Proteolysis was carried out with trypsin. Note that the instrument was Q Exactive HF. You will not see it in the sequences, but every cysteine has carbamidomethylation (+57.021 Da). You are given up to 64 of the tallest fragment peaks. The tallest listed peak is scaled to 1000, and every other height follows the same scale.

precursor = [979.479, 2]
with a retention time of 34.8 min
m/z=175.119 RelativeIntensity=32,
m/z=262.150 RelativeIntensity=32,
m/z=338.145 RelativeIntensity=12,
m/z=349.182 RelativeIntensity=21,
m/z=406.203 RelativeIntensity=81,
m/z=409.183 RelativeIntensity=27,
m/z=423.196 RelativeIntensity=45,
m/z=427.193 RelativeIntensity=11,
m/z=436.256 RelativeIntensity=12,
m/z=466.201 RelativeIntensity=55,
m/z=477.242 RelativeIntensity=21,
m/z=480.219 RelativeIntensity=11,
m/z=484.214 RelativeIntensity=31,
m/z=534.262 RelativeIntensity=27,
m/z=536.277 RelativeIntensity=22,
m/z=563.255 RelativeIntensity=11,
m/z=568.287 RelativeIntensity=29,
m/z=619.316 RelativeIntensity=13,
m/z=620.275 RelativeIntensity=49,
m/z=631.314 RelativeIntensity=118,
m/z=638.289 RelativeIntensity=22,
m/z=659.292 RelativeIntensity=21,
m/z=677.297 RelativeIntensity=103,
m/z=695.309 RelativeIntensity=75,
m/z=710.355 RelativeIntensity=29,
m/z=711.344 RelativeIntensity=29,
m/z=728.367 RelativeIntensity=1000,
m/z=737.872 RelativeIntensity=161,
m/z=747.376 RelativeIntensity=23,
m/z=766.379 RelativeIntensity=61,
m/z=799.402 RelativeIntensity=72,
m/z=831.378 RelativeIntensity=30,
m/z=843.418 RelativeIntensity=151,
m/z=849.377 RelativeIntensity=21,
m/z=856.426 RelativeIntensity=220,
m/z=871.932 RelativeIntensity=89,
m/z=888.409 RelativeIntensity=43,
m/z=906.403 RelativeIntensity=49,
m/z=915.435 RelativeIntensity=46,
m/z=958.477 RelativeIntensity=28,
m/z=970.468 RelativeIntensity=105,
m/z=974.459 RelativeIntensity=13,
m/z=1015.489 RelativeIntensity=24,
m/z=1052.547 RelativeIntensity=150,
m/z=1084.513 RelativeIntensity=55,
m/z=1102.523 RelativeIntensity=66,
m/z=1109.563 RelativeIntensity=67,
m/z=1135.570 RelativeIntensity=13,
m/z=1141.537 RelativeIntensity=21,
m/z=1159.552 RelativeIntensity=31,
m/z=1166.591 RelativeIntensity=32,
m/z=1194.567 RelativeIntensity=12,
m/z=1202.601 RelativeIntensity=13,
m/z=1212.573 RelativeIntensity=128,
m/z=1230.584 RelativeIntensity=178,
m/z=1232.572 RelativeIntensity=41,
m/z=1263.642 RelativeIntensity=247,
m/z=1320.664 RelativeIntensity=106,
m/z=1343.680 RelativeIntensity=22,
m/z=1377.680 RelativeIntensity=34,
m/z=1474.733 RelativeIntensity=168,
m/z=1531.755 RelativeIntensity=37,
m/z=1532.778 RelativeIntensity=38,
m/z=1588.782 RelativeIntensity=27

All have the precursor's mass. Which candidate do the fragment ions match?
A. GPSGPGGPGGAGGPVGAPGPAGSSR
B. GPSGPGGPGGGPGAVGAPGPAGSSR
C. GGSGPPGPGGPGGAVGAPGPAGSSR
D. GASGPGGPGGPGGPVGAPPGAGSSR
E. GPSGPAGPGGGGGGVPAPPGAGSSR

It's D: GASGPGGPGGPGGPVGAPPGAGSSR.

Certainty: 0.99
Annotation:
| m/z | ion |
|---|---|
| 175.119 | y1 |
| 262.150 | y2 |
| 349.182 | y3 |
| 406.203 | y4 |
| 409.183 | b6-H2O |
| 423.196 | int(PGGPGG) |
| 427.193 | b6 |
| 466.201 | b7-H2O |
| 477.242 | y5 |
| 484.214 | b7 |
| 534.262 | y6 |
| 563.255 | b8-H2O |
| 620.275 | b9-H2O |
| 631.314 | y7 |
| 638.289 | b9 |
| 677.297 | b10-H2O |
| 695.309 | b10 |
| 710.355 | y8-H2O |
| 711.344 | y8-NH3 |
| 728.367 | y8 |
| 737.872 | y18(2+) |
| 766.379 | y19(2+) |
| 799.402 | y9 |
| 831.378 | b12-H2O |
| 843.418 | y21(2+) |
| 849.377 | b12 |
| 856.426 | y10 |
| 871.932 | y22(2+) |
| 906.403 | b13 |
| 970.468 | precursor-H2O(2+) |
| 1052.547 | y12 |
| 1084.513 | b15-H2O |
| 1102.523 | b15 |
| 1109.563 | y13 |
| 1141.537 | b16-H2O |
| 1159.552 | b16 |
| 1166.591 | y14 |
| 1212.573 | b17-H2O |
| 1230.584 | b17 |
| 1263.642 | y15 |
| 1320.664 | y16 |
| 1377.680 | y17 |
| 1474.733 | y18 |
| 1531.755 | y19 |
| 1588.782 | y20 |